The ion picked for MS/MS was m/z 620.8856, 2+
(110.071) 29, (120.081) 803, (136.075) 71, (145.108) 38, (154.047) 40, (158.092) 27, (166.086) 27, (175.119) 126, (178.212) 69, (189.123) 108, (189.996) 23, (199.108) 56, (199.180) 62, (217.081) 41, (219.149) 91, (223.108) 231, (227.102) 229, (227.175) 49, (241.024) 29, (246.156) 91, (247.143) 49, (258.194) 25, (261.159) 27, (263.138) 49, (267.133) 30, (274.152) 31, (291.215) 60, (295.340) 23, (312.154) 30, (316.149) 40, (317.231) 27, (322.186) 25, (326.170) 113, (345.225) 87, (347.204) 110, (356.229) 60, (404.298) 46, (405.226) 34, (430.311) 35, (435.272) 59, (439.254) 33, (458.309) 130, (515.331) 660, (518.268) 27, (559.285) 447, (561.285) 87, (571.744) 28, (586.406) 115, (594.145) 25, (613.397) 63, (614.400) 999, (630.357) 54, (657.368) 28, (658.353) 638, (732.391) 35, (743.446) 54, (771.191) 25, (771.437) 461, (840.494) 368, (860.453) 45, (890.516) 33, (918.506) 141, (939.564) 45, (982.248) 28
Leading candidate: (+144.10)-TVLGVPEVLLG (99%)
Elemental formula: C55[13C]3H101N12[15N]O16
Theoretical neutral mass: 1239.7560 Da
Share of listed intensity explained: 37%
Backbone bonds with an ion: 8 of 10
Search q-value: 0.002
Protein: Trifunctional enzyme subunit alpha, mitochondrial (Hadha, Q8BMS1)
Observed mass: 1239.757 Da
Order taken from the database: P6-E7, L10-G11
Peak assignments: [(145.108, "intact tag"), (189.123, "y2"), (246.156, "b1"), (317.231, "a2"), (326.170, "internal-VPE"), (345.225, "b2"), (430.311, "a3"), (439.254, "internal-PEVL"), (458.309, "b3"), (515.331, "b4"), (586.406, "a5"), (614.400, "b5"), (840.494, "b7"), (939.564, "b8")]

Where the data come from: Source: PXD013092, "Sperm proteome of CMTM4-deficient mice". The material is from Mus musculus. The sample: material: sperm; itraq mix: Cmtm4 knockout and wild type. Protease for the digest: trypsin. The measurements were made on Q Exactive.